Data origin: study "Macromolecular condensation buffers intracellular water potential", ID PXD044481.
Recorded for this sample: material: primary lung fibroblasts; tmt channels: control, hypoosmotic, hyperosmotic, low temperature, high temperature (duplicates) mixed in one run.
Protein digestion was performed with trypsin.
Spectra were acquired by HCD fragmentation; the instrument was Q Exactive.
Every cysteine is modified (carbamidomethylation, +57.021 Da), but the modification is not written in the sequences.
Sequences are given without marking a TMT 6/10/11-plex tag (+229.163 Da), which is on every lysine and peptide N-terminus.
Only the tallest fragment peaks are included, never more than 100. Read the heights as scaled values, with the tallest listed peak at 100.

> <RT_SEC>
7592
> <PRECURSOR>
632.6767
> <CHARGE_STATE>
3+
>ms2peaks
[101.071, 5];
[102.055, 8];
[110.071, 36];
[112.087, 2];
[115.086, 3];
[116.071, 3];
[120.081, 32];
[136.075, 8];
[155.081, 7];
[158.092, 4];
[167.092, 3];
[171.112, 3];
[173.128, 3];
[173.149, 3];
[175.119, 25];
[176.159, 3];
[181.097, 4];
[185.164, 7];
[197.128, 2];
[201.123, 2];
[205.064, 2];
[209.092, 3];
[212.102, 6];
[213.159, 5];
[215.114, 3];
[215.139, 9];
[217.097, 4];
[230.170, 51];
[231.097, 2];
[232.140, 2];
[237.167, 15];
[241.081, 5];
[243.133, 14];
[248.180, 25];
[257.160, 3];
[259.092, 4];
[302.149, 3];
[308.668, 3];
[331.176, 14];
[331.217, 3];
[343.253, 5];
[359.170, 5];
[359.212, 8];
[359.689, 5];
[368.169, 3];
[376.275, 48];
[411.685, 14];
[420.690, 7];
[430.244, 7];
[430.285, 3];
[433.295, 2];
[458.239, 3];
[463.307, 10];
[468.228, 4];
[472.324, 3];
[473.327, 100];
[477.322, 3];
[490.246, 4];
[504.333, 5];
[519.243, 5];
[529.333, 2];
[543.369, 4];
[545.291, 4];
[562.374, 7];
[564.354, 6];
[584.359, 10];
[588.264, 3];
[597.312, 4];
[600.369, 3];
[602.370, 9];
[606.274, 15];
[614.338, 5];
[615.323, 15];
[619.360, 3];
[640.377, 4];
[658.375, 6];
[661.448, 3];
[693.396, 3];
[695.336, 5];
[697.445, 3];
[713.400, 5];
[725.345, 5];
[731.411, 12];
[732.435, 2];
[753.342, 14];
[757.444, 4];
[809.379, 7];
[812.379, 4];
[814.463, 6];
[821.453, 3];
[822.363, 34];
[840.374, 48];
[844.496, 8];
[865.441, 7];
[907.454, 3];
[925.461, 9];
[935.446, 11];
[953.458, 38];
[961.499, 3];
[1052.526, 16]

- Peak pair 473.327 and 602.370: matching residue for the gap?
  The distance between the peaks is 129.043, which fits the residue mass of glutamate (E), 129.043.

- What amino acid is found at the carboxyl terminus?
  Lysine [K].

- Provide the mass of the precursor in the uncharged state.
  With 1.00728 as the proton mass, (m/z − 1.00728) × 3 = 1895.008 Da.

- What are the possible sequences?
  ECSFSLVLEEPK (firm, 99%)

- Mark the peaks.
  - immonium E, 102.055
- immonium F, 120.081
- SL-CO internal, 173.128
- LV-CO internal, 185.164
- SL internal, 201.123
- LV internal, 213.159
- LE-CO internal, 215.139
- tag ion, 230.170
- EE-CO internal, 231.097
- y2 2+, 237.167
- EE-H2O internal, 241.081
- LE internal, 243.133
- EE internal, 259.092
- a1, 331.217
- b1, 359.212
- y1, 376.275
- y2, 473.327
- b2, 519.243
- y3-H2O, 584.359
- b3-H2O, 588.264
- y3, 602.370
- b3, 606.274
- y4-H2O, 713.400
- a4, 725.345
- y4, 731.411
- b4, 753.342
- a5, 812.379
- b5-H2O, 822.363
- b5, 840.374
- y5, 844.496
- a6, 925.461
- b6-H2O, 935.446
- b6, 953.458
- b7, 1052.526

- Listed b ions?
  b1, b2, b3, b4, b5, b6 and b7.

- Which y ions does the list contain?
  y1, y2, y3, y4 and y5.

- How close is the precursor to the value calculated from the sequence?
  Error -1.8 ppm vs. calculated m/z 632.6778.

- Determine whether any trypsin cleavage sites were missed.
  No site was missed.